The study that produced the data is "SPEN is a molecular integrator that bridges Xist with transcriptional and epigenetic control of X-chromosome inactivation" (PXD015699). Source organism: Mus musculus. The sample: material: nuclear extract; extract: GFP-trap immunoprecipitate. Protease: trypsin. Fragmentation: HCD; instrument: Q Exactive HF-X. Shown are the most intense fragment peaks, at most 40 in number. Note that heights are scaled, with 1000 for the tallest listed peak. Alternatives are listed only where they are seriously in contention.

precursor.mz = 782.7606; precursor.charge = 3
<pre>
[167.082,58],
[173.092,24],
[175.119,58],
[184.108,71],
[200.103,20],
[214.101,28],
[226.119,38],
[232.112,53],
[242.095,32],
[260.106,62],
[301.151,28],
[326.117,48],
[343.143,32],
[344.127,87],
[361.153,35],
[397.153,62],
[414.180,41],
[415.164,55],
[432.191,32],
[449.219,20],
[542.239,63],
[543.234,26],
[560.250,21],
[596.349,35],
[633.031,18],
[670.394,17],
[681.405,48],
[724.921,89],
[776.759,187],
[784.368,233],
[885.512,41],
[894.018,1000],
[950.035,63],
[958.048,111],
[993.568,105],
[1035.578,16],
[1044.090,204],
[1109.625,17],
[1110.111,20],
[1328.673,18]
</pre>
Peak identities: 173.092: TA internal, 175.119: y1, 200.103: AQ internal, 226.119: QP internal, 232.112: a2, 242.095: b2-H2O, 260.106: b2, 301.151: TAQ internal, 343.143: b3-H2O, 344.127: b3-NH3, 361.153: b3, 414.180: b4-H2O, 415.164: b4-NH3, 432.191: b4, 542.239: b5-H2O, 560.250: b5, 596.349: y5-H2O, 681.405: y12 2+, 724.921: y13 2+, 776.759: precursor-H2O 3+, 885.512: y16-NH3 2+, 894.018: y16 2+, 958.048: y17 2+, 993.568: y18 2+, 1035.578: y19-NH3 2+, 1044.090: y19 2+
Top candidate: QMTAQPQLSGPVIRQPPTLQR
Posterior probability: 0.90
Other contenders: none
Mass error: -1.6 ppm | Backbone bonds with an ion: 7 of 20 | Source protein: Methylcytosine dioxygenase TET2 (Tet2, Q4JK59) | Position in protein: 1426-1446 | Taxon: Mus musculus | Measured neutral mass: 2345.260 Da